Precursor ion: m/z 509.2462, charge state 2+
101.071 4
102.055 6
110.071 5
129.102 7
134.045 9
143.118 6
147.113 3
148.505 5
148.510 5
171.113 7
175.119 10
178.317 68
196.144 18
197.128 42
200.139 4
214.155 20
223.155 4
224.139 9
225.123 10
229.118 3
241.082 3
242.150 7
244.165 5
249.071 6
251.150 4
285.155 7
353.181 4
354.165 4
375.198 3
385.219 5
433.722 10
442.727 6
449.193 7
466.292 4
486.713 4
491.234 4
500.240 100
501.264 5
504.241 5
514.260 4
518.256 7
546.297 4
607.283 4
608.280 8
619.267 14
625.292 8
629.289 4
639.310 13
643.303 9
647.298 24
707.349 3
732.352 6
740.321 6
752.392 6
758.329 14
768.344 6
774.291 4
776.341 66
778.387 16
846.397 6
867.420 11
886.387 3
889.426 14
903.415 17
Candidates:
1) QLEERLDD 99%
Theoretical neutral mass: 1016.4775 Da; Explained intensity: 37%; Cleavages seen: 6 of 7; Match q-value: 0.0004
Ion assignments: a1 101.07, E immonium 102.06, y1 134.05, a2 214.16, b2-H2O 224.14, b2-NH3 225.12, internal-LD 229.12, b2 242.15, y2 249.07, b3-H2O 353.18, b3-NH3 354.17, internal-RLD 385.22, b7-H2O^2 433.72, b7^2 442.73, internal-ERLD 514.26, y4 518.26, y5-H2O 629.29, b5-NH3 639.31, y5 647.30, b6-NH3 752.39, y6-H2O 758.33, y6 776.34, b7-NH3 867.42, y7 889.43
Likely also present: LGNLDEAER (2+, m/z 508.75): b2 171.11, y1 175.12, b3 285.16, y3 375.20, y4 504.24, y5 619.27, y6 732.35, y7 846.40, y8 903.42

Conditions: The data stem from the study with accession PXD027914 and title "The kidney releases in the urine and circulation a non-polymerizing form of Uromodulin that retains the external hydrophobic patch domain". The sample: organism: Homo sapiens; method: Orbitrap Fusion Lumos, trypsin digest, EThcD. Proteins were proteolysed with trypsin. Peptides were fragmented with HCD.